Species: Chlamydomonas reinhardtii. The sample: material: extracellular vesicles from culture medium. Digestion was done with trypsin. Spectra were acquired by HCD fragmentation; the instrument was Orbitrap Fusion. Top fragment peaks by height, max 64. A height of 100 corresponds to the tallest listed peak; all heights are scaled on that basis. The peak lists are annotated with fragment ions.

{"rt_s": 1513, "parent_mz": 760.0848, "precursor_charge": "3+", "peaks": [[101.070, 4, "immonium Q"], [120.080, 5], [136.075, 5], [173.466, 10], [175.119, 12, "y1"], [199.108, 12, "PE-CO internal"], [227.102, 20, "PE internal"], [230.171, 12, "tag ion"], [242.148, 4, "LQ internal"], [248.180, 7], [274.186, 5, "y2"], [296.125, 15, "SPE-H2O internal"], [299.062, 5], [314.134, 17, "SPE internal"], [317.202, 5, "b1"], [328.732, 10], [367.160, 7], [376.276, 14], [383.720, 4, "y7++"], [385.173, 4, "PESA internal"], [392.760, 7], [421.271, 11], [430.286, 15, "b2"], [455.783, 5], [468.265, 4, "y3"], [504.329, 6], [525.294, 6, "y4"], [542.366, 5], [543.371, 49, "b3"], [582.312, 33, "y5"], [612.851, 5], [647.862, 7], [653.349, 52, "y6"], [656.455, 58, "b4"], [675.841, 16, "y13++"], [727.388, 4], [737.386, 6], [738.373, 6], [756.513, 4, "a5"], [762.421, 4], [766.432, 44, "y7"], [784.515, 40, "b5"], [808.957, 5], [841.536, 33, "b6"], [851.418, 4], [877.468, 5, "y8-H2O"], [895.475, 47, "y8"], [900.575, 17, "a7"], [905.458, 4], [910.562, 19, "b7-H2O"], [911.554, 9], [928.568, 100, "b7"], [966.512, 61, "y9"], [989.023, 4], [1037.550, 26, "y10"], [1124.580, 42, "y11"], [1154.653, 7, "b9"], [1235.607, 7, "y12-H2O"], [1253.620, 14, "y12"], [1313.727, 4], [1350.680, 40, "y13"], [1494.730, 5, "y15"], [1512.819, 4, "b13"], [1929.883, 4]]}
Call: [TMT6plex]-SILLQGSPESAAELAGGH[Carbamidomethyl]VR
Assignment confidence: 0.85
Chemical formula: C95[13C]4H165N28[15N]O32; Calculated monoisotopic mass: 2277.2280 Da; Cleavages seen: 19 of 19; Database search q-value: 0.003; Source protein: G8 domain-containing protein (CHLRE_06g279700v5, A0A2K3DPJ3); Taxon: Chlamydomonas reinhardtii; Neutral mass: 2277.233 Da; Order not shown by the fragments: none